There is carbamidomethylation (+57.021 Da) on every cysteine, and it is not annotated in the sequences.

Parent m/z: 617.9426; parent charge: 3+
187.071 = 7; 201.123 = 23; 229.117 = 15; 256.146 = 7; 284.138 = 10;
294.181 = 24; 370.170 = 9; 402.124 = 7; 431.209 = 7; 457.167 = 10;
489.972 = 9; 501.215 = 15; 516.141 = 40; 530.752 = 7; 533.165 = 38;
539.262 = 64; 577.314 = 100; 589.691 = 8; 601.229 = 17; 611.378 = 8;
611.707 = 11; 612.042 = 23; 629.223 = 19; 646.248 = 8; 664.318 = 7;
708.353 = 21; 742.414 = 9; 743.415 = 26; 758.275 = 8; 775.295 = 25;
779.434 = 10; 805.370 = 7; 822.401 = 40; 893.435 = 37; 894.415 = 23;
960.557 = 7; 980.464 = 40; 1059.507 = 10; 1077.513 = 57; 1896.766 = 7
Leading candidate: N[Deamidated]GDNMLEPSANMPWFK
Confidence: strong, 85%
Also possible: NGDN[Deamidated]MLEPSANMPWFK (very weak, 10%)
The peaks do not settle the modification site.
Calculated mass: 1850.7968 Da | Intensity explained: 73% | Cleavages seen: 10 of 15
Peak identities (top candidate): PW-28 internal (256.146), PW internal (284.138), y2 (294.181), PSAN internal (370.170), b4 (402.124), PWF internal (431.209), PSANM internal (501.215), b5-17 (516.141), y9-17^2+ (530.752), b5 (533.165), y9^2+ (539.262), y4 (577.314), b6-17 (629.223), b6 (646.248), y5 (708.353), b7-17 (758.275), b7 (775.295), y6-17 (805.370), y6 (822.401), y7 (893.435), y8 (980.464), y9-18 (1059.507), y9 (1077.513)

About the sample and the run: The specimen is from Homo sapiens. Human cell lysate tryptic digest; online SCX (homemade column, salt steps 5–500 mM plus flow-through) to trap to 50 cm EASY-Spray C18 RP UHPLC, or 1D RP gradients 45–600 min; Q Exactive DDA. The sample: run type: fraction series; material: cell lysate tryptic digest; method: 2D SCX-RP UHPLC-MS/MS, long gradients; fraction: SCX 10 mM salt step. Ions fragmented via HCD.